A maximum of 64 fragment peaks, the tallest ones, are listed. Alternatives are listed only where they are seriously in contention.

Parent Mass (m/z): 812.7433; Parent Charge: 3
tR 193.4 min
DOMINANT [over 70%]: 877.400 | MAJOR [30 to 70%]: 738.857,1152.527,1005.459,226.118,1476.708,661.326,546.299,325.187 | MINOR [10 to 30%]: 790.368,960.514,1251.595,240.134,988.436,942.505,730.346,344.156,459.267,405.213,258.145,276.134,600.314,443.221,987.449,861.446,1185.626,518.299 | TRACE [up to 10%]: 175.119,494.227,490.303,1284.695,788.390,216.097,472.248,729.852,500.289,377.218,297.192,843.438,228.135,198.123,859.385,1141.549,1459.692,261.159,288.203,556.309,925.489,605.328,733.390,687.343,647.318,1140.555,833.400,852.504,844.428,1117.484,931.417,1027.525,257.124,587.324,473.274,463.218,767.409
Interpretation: GSLFLSQQVPQVFQSEDSGNIR
Reliability: 99%
PTMs: none
Molecular formula: C106H166N30O36
Theoretical neutral mass: 2435.2081 Da
Precursor mass error: -0.0 ppm
Intensity explained: 90%
Bond coverage: 17 of 21
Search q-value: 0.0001
Order taken from the database: G1-L3, P10-Q11, G19-N20
Fragment ions:
ion	m/z
y1 +R	175.119
y2 +I	288.203
y4 +GN	459.267
y5 +S	546.299
y6 +D	661.326
y7 +E	790.368
y8 +S	877.400
y9 +Q	1005.459
y10 +F	1152.527
y11 +V	1251.595
y13 +PQ	1476.708
y13^2	738.857
y14^2 +V	788.390
b3 +GSL	258.145
b4 +F	405.213
b5 +L	518.299
b6 +S	605.328
b7 +Q	733.390
b8 +Q	861.446
b9 +V	960.514
b11 +PQ	1185.626
b12 +V	1284.695
y8-H2O	859.385
y9-H2O	987.449
y9-NH3	988.436
y9-H2O^2	494.227
y13-NH3	1459.692
y13-H2O^2	729.852
y13-NH3^2	730.346
b3-H2O	240.134
b5-H2O	500.289
b6-H2O	587.324
b8-H2O	843.438
b9-H2O	942.505
a4	377.218
a5	490.303
int PQ-CO	198.123
int SQ	216.097
int PQ	226.118
int QV	228.135
int QQ	257.124
int LF	261.159
int FQ	276.134
int QVP	325.187
int SQQ	344.156
int PQVFQ	600.314
int PQVFQS	687.343

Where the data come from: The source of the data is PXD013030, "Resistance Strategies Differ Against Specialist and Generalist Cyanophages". Sample details: organism: Synechococcus; treatment: cyanophage infection. The protease here was trypsin. Measured on Q Exactive (HCD).